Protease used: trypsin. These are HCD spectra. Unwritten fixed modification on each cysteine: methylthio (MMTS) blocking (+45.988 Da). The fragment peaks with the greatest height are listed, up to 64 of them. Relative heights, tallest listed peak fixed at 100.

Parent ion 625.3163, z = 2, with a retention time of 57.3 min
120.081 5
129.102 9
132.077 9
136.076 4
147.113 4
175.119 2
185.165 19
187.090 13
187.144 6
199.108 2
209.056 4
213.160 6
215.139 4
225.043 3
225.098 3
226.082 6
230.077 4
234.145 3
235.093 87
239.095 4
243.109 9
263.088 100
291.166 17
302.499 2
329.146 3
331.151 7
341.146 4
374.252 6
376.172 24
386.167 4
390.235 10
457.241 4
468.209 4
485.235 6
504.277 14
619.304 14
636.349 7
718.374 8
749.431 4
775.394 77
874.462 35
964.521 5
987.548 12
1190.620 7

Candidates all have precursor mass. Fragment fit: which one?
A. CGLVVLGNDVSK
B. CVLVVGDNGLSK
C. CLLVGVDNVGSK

C.

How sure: confident, 99%
Ion assignments: 147.113 -> y1 | 234.145 -> y2 | 291.166 -> y3 | 390.235 -> y4 | 504.277 -> y5 | 619.304 -> y6 | 718.374 -> y7 | 775.394 -> y8 | 874.462 -> y9 | 987.548 -> y10 | 263.088 -> b2 | 376.172 -> b3 | 129.102 -> y1-H2O | 235.093 -> a2 | 185.165 -> int. LV-CO | 213.160 -> int. LV | 230.077 -> int. DN | 329.146 -> int. VDN | 386.167 -> int. GVDN